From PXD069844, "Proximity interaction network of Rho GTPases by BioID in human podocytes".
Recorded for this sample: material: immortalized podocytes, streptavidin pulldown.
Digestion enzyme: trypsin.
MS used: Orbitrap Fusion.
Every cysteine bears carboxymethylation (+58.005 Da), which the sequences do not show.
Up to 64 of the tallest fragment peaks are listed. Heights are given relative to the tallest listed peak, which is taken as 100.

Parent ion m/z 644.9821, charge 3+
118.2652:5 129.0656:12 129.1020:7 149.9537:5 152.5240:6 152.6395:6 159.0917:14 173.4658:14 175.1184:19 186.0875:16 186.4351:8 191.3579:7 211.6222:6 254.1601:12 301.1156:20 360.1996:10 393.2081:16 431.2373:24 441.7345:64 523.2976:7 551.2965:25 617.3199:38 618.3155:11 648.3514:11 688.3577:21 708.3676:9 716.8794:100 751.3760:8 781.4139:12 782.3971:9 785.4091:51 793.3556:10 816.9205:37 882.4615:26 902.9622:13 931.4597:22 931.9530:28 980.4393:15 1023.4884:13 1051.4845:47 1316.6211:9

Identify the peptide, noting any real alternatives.
* AGGDAEPRPAEPPAWAGGAR | 0.99

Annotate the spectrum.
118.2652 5 ?
129.0656 12 b2
129.1020 7 ?
149.9537 5 ?
152.5240 6 ?
152.6395 6 ?
159.0917 14 immonium W
173.4658 14 ?
175.1184 19 y1
186.0875 16 b3
186.4351 8 ?
191.3579 7 ?
211.6222 6 ?
254.1601 12 PR internal
301.1156 20 b4
360.1996 10 y4
393.2081 16 y8 2+
431.2373 24 y5
441.7345 64 y9 2+
523.2976 7 ?
551.2965 25 PRPAE internal
617.3199 38 y6
618.3155 11 ?
648.3514 11 PRPAEP internal
688.3577 21 y7
708.3676 9 y14-NH3 2+
716.8794 100 y14 2+
751.3760 8 ?
781.4139 12 ?
782.3971 9 ?
785.4091 51 y8
793.3556 10 ?
816.9205 37 y16 2+
882.4615 26 y9
902.9622 13 ?
931.4597 22 y19 2+
931.9530 28 y19 2+ iso1
980.4393 15 ?
1023.4884 13 a11
1051.4845 47 b11
1316.6211 9 b14

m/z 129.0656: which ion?
You are looking at b2 at m/z 129.0656, which corresponds to the first 2 residues (AG), charge 1+.

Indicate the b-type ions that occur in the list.
b2, b3, b4, b11 and b14.

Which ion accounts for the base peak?
m/z 716.8794 is due to y14 2+, that is, the last 14 residues (PRPAEPPAWAGGAR), charge 2+.